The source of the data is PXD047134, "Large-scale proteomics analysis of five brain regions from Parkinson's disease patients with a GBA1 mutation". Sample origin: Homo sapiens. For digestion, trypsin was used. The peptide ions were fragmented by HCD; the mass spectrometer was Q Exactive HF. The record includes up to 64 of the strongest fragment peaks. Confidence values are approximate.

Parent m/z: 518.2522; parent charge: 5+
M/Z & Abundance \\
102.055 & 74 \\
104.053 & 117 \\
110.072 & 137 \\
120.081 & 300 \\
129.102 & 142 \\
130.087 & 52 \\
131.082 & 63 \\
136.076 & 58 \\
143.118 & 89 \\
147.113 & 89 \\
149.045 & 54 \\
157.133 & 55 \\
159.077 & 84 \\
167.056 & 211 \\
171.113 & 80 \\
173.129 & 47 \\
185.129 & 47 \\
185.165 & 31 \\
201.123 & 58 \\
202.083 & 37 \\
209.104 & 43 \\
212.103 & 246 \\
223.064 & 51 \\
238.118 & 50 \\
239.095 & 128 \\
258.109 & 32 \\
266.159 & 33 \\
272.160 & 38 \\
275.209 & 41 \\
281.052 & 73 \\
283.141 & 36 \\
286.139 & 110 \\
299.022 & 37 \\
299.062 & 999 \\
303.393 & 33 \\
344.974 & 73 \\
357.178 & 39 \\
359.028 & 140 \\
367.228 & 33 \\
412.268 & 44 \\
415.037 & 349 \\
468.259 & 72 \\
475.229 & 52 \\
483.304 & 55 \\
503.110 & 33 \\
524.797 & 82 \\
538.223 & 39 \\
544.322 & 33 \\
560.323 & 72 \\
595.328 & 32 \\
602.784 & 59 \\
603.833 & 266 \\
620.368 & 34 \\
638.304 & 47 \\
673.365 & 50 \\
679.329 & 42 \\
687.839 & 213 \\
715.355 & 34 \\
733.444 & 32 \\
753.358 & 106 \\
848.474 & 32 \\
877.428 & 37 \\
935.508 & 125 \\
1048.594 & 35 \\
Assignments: y1+ +K (147.11), y4+ +FHI (544.32), y5+ +E (673.37), y10++ (638.30), b2+ +IA (185.13), b8++ (475.23), y1-H2O+ (129.10), y1-NH3+ (130.09), a2+ (157.13), E immonium (102.06), M immonium (104.05), H immonium (110.07), F immonium (120.08), Y immonium (136.08)
Proposed peptides:
1) IAHDIFDHIYSMDENLEFHIK, 90%
Modified residues: none
Mass error: +1.3 ppm
Intensity explained: 21%
Bond coverage: 6 of 20
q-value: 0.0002
Protein: Kinesin heavy chain isoform 5C (KIF5C, O60282)
Position in protein: 112-132
Organism: Homo sapiens
Order not shown by the fragments: I1-A2, H3-H8, I9-S11, M12-L16, F18-I20